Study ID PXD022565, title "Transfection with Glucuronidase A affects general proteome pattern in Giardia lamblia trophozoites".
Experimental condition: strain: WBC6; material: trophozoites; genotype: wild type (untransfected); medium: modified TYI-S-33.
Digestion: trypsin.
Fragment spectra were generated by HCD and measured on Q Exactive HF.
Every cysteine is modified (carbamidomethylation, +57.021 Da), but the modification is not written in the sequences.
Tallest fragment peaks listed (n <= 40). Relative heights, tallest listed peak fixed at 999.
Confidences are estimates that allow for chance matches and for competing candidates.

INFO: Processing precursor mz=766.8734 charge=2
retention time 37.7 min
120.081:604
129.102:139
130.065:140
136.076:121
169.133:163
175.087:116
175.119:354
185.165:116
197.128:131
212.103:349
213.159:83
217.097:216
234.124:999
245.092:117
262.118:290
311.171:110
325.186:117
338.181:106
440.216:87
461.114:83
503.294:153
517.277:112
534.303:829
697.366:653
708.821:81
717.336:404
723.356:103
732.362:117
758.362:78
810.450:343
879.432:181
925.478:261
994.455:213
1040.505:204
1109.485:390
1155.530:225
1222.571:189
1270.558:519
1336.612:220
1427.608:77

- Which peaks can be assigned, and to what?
  120.081: imm. F, 169.133: a2, 175.119: y1, 197.128: b2, 311.171: b3, 325.186: internal-PNL, 440.216: y7(2+), 503.294: y4, 708.821: y12-NH3(2+), 717.336: y12(2+), 732.362: y6, 758.362: p-NH3(2+), 879.432: y7, 994.455: y8, 1109.485: y9, 1222.571: y10, 1336.612: y11

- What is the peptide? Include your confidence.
  VPNLDDFNDTINR
P(correct): 0.99
Another precursor seems to contribute: NFDDDDIYPVYR, 2+, precursor 766.34. Ions: 262.118: b2, 338.181: y2, 534.303: y4, 697.366: y5, 810.450: y6, 925.478: y7, 1040.505: y8, 1155.530: y9, 1270.558: y10